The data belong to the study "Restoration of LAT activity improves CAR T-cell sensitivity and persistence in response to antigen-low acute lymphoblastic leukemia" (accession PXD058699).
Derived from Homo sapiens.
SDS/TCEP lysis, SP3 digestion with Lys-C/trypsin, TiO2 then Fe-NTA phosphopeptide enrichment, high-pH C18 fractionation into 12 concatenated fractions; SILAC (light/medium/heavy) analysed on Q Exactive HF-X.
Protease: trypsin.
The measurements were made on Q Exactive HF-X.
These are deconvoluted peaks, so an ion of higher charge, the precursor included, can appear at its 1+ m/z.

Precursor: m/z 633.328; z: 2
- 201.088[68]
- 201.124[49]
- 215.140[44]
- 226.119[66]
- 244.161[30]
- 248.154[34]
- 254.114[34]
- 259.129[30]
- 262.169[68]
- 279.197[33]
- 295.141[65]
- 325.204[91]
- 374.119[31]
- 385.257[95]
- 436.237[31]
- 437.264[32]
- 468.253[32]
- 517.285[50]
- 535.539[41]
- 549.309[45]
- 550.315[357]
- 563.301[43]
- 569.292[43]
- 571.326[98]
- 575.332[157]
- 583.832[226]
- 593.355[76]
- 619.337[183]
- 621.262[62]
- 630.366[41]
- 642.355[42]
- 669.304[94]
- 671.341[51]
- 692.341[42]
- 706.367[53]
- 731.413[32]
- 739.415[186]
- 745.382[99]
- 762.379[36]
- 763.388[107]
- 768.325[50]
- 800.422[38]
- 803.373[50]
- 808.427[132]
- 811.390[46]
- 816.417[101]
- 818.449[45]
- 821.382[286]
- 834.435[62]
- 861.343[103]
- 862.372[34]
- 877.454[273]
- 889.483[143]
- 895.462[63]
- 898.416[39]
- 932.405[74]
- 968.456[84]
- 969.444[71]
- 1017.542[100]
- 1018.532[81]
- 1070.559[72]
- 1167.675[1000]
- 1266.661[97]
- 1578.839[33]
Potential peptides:
#1 R[Label:13C(6)]LGS[Phospho]DLTSAQK[Label:2H(4)] (fairly high, 90%)
Calculated monoisotopic mass: 1264.6422 Da
Bond coverage: 2 of 10
Protein match: Golgin subfamily A member 3 (GOLGA3, Q08378)
Residues: 980-990
What each peak is:
- 201.088[68] = unassigned
- 201.124[49] = unassigned
- 215.140[44] = unassigned
- 226.119[66] = unassigned
- 244.161[30] = unassigned
- 248.154[34] = unassigned
- 254.114[34] = unassigned
- 259.129[30] = unassigned
- 262.169[68] = y2-NH3
- 279.197[33] = y2
- 295.141[65] = unassigned
- 325.204[91] = unassigned
- 374.119[31] = unassigned
- 385.257[95] = unassigned
- 436.237[31] = unassigned
- 437.264[32] = y4
- 468.253[32] = unassigned
- 517.285[50] = b5-H3PO4
- 535.539[41] = unassigned
- 549.309[45] = unassigned
- 550.315[357] = unassigned
- 563.301[43] = unassigned
- 569.292[43] = unassigned
- 571.326[98] = unassigned
- 575.332[157] = unassigned
- 583.832[226] = unassigned
- 593.355[76] = unassigned
- 619.337[183] = unassigned
- 621.262[62] = unassigned
- 630.366[41] = b6-H3PO4
- 642.355[42] = unassigned
- 669.304[94] = unassigned
- 671.341[51] = unassigned
- 692.341[42] = unassigned
- 706.367[53] = unassigned
- 731.413[32] = b7-H3PO4
- 739.415[186] = unassigned
- 745.382[99] = unassigned
- 762.379[36] = unassigned
- 763.388[107] = unassigned
- 768.325[50] = unassigned
- 800.422[38] = unassigned
- 803.373[50] = unassigned
- 808.427[132] = unassigned
- 811.390[46] = b7-H2O
- 816.417[101] = unassigned
- 818.449[45] = b8-H3PO4
- 821.382[286] = unassigned
- 834.435[62] = unassigned
- 861.343[103] = unassigned
- 862.372[34] = unassigned
- 877.454[273] = unassigned
- 889.483[143] = b9-H3PO4
- 895.462[63] = unassigned
- 898.416[39] = b8-H2O
- 932.405[74] = unassigned
- 968.456[84] = unassigned
- 969.444[71] = b9-H2O
- 1017.542[100] = b10-H3PO4
- 1018.532[81] = unassigned
- 1070.559[72] = unassigned
- 1167.675[1000] = unassigned
- 1266.661[97] = unassigned
- 1578.839[33] = unassigned